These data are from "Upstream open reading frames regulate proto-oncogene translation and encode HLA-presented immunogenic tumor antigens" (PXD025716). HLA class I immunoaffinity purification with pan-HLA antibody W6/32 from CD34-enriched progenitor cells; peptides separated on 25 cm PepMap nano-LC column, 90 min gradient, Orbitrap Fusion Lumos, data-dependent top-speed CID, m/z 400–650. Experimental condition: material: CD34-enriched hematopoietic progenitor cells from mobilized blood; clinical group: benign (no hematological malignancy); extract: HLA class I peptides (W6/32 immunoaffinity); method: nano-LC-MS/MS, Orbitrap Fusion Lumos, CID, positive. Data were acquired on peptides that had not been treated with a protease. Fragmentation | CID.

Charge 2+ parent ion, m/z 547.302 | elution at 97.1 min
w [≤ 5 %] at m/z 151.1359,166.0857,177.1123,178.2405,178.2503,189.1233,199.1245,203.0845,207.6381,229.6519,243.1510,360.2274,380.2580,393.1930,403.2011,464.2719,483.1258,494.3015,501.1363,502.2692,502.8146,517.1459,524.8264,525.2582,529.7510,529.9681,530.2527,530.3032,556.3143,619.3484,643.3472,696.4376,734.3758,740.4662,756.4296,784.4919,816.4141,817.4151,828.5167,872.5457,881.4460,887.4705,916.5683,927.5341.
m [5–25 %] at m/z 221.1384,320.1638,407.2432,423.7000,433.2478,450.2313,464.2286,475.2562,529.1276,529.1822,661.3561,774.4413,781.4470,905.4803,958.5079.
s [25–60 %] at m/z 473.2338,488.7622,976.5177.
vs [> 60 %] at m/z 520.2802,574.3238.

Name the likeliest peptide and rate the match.
- VLFDVSIMAV | 0.99

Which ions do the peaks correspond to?
ion	m/z
y2 +AV	189.1233
y3 +M	320.1638
y4 +I	433.2478
y5 +S	520.2802
y6 +V	619.3484
y7 +D	734.3758
y8 +F	881.4460
b3 +VLF	360.2274
b4 +D	475.2562
b5 +V	574.3238
b6 +S	661.3561
b7 +I	774.4413
b8 +M	905.4803
b9 +A	976.5177
y5-H2O	502.2692
b5-H2O	556.3143
b6-H2O	643.3472
b7-H2O	756.4296
b8-H2O	887.4705
b9-H2O	958.5079
int(MA)	203.0845
int(SIMA)	403.2011